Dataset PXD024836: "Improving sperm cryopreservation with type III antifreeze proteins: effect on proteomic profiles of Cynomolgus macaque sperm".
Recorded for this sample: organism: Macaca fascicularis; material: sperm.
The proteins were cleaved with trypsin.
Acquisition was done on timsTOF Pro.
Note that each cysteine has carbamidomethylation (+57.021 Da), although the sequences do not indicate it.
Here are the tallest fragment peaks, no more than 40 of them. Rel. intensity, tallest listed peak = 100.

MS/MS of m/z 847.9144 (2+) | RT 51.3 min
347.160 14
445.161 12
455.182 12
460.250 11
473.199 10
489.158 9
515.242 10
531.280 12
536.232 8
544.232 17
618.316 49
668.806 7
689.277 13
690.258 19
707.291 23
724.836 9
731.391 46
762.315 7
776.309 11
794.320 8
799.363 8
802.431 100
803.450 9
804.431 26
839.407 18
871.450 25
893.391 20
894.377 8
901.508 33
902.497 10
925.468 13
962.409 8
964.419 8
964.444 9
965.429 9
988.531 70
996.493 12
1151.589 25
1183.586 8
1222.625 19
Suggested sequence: VGNSDAYSVALSALGDR
Conf.: 99%
Monoisotopic mass: 1693.8271 Da
Precursor error: -7.6 ppm
Cleavages seen: 10 of 16
Residues whose order the peaks leave open: V1-D5, G15-R17
Peak identities:
  347.16 y3
  460.25 y4
  531.28 y5
  618.32 y6
  731.39 y7
  802.43 y8
  901.51 y9
  988.53 y10
  1151.59 y11
  1222.63 y12
  473.20 b5
  544.23 b6
  707.29 b7
  794.32 b8
  893.39 b9
  964.44 b10
  455.18 b5-H2O
  689.28 b7-H2O
  690.26 b7-NH3
  776.31 b8-H2O
  839.41 precursor-NH3 2+